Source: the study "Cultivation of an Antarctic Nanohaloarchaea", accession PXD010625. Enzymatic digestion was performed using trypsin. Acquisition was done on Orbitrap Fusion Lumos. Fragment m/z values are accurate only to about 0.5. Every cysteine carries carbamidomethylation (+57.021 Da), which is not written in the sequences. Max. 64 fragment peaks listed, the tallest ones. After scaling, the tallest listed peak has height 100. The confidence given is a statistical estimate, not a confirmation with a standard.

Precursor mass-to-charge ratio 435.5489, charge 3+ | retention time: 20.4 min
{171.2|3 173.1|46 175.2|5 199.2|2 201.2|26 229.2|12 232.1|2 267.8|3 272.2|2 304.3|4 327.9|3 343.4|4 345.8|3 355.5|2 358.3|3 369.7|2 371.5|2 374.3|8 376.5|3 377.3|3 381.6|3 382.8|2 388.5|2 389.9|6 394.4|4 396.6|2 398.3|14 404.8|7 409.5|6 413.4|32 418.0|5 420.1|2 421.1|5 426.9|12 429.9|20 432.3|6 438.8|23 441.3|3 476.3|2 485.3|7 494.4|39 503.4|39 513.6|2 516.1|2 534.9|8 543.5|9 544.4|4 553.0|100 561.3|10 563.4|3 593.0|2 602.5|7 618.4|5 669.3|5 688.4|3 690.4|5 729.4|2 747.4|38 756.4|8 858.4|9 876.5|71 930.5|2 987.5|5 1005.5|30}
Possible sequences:
* TVVEEGEEKER | 0.99
Bonds covered: 10 of 10
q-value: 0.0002
Order not fixed by the main ion series: none
Fragment assignments:
173.1 → a2
175.2 → y1
201.2 → b2
272.2 → a3
304.3 → y2
345.8 → y5^2
374.3 → y6^2
432.3 → y3
438.8 → y7^2
494.4 → y8-H2O^2
503.4 → y8^2
553.0 → y9^2
561.3 → y4
602.5 → y10^2
690.4 → y5
729.4 → y6-H2O
747.4 → y6
858.4 → y7-H2O
876.5 → y7
987.5 → y8-H2O
1005.5 → y8